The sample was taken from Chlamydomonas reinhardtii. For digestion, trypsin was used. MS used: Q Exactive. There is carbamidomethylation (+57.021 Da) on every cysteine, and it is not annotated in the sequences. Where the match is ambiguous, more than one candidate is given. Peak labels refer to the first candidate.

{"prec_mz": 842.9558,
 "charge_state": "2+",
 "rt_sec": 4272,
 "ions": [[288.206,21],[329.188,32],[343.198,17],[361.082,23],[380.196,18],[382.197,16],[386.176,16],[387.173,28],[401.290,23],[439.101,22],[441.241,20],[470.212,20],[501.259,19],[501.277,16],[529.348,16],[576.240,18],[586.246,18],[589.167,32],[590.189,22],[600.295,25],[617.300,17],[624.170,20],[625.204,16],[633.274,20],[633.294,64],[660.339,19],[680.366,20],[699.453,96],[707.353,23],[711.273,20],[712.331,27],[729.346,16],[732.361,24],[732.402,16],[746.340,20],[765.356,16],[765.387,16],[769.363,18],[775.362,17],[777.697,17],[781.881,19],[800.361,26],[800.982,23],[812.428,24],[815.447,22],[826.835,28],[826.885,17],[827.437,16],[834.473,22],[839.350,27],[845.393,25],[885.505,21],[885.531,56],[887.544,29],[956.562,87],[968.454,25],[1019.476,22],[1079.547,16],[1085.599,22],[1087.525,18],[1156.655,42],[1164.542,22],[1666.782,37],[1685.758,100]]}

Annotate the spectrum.
y2+ +LR = 288.206, y3+ +I = 401.290, y4+ +Q = 529.348, y6+ +GL = 699.453, y7+ +W = 885.531, y8+ +A = 956.562, y9+ +E = 1085.599, y10+ +A = 1156.655, b3+ +TIN = 329.188, b6+ +EAA = 600.295, b7+ +E = 729.346, b9-H2O+ = 968.454

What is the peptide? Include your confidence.
TINEAAEAWGLQILR - 99%

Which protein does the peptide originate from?
Band 7 domain-containing protein (CHLRE_19g750847v5, A0A2K3CNF3), residues 217 to 231.

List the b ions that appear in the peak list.
b3, b6 and b7.

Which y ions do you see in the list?
y2, y3, y4, y6, y7, y8, y9 and y10.

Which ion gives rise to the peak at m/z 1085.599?
The ion y9+ accounts for m/z 1085.599: the last 9 residues (EAWGLQILR), charge 1+.